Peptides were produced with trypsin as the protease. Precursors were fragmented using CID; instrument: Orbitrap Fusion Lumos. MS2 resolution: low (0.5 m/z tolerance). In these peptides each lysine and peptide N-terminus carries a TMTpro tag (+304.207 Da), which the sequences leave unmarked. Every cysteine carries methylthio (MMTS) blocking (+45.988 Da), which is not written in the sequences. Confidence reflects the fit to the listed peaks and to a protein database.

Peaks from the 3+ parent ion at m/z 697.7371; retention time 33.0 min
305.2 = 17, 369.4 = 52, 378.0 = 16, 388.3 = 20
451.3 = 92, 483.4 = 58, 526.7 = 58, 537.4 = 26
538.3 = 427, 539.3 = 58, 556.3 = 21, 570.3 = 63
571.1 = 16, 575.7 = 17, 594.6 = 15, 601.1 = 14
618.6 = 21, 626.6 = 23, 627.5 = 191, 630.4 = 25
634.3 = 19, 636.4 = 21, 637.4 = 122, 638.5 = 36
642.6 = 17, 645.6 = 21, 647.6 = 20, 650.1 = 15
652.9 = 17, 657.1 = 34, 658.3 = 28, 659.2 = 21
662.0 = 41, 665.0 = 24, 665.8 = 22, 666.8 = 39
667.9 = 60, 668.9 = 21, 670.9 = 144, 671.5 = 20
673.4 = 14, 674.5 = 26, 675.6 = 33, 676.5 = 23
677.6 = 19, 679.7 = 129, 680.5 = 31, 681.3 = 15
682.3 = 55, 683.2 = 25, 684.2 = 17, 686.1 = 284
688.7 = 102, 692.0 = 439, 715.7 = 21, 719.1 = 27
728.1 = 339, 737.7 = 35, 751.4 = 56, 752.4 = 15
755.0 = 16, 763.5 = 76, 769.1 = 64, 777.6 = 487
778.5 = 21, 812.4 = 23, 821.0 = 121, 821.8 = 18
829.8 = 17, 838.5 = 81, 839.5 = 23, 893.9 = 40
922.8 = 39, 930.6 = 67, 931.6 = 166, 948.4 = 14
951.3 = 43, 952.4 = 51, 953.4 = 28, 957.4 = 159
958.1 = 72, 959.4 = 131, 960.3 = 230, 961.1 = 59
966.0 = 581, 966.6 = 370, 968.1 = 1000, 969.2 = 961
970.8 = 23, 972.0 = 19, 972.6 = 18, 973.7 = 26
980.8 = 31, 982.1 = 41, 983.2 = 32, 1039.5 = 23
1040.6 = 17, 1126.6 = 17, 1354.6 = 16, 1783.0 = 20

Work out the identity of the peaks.
b1^2 (369.4) | y1 (451.3) | b3^2 (483.4) | y2 (538.3) | y2 isotope (539.3) | b5^2 (570.3) | b6^2 (627.5) | y3 (637.4) | y3 isotope (638.5) | b7-18^2 (662.0) | b7^2 (670.9) | precursor-18^3 (692.0) | b8^2 (728.1) | y4 (751.4) | y4 isotope (752.4) | b9^2 (777.6) | b10^2 (821.0) | y5 (838.5) | y5 isotope (839.5) | y7 (1039.5) | y7 isotope (1040.6) | y8 (1126.6)

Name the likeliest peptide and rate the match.
KNNSSNSNVSK
Confidence in the match: 99%

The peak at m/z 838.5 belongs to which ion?
Peak at m/z 838.5, assigned y5: the last 5 residues (SNVSK), charge 1+.

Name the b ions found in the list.
b1, b3, b5, b6, b7, b8, b9 and b10.

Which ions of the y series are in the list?
y1, y2, y3, y4, y5, y7 and y8.